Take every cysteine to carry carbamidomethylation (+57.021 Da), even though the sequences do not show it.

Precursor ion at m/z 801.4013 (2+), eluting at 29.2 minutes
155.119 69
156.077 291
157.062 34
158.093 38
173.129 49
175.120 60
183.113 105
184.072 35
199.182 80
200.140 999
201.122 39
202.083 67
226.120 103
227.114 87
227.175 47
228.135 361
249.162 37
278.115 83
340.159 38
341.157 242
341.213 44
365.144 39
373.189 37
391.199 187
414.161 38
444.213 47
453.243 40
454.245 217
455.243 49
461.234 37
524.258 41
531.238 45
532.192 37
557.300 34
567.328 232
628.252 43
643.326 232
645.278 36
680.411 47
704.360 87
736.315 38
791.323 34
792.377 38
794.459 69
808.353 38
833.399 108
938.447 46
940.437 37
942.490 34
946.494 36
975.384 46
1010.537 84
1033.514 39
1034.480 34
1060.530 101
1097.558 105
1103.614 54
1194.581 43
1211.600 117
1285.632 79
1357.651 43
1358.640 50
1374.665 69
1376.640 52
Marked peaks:
156.077  y(1)
227.114  y(2)
341.157  y(3)
454.245  y(4)
567.328  y(5)
680.411  y(6)
794.459  y(7)
1010.537  y(9)
1097.558  y(10)
1211.600  y(11)
1374.665  y(12)
228.135  b(2)
391.199  b(3)
808.353  b(7)
453.243  y(8)-H2O++
1194.581  y(11)-NH3
373.189  b(3)-H2O
791.323  b(7)-NH3
1358.640  b(12)-NH3
200.140  a(2)
184.072  int(NS-H2O)
199.182  int(II-CO)
202.083  int(NS)
227.175  int(II)
278.115  int(YN)
365.144  int(YNS)
444.213  int(SENI)
Plausible peptides:
  NLYNSSENIIINAH [99%]
Mods: none
Chemical formula: C69H108N20O24
Monoisotopic mass: 1600.7845 Da
Matched intensity: 64%
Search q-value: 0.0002
Order taken from the database: N1-L2, S6-E7

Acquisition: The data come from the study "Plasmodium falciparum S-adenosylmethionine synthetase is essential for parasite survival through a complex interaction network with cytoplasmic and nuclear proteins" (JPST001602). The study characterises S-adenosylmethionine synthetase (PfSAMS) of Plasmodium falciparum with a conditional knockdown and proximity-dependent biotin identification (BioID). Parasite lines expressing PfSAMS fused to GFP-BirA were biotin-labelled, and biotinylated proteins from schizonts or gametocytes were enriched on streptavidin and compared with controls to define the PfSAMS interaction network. Sample conditions: organism: Plasmodium falciparum; strain: NF54; extract: streptavidin pull-down of biotinylated proteins; method: nanoLC-MS/MS Orbitrap Exploris 480 DDA positive mode. Digest: trypsin. Acquired with HCD fragmentation.